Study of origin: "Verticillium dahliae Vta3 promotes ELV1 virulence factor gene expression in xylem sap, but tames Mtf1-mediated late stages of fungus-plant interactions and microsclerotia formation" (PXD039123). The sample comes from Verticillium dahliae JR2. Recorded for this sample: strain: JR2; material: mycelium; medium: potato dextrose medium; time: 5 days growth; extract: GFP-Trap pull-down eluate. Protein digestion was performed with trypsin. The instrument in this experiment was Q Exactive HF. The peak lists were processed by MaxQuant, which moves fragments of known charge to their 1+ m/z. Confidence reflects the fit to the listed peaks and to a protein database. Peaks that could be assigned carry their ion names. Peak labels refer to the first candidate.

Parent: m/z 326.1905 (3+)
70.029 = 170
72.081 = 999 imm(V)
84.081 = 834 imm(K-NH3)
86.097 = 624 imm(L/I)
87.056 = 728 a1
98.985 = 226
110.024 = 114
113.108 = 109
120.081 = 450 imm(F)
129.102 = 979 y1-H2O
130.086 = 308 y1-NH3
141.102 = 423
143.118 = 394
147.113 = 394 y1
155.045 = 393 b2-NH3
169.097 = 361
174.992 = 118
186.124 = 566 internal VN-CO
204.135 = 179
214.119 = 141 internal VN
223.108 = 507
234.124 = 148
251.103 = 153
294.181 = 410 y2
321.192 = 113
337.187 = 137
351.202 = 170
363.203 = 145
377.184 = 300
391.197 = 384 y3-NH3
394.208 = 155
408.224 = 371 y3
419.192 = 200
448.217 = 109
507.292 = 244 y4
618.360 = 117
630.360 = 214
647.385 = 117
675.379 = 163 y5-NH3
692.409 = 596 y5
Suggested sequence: NGIK(cam)VNFK
Estimated probability: 0.50
Other possibilities: (cam)-NGIKVNFK [0.40]
The peaks do not settle the modification site.
From protein: Green fluorescent protein (GFP, P42212)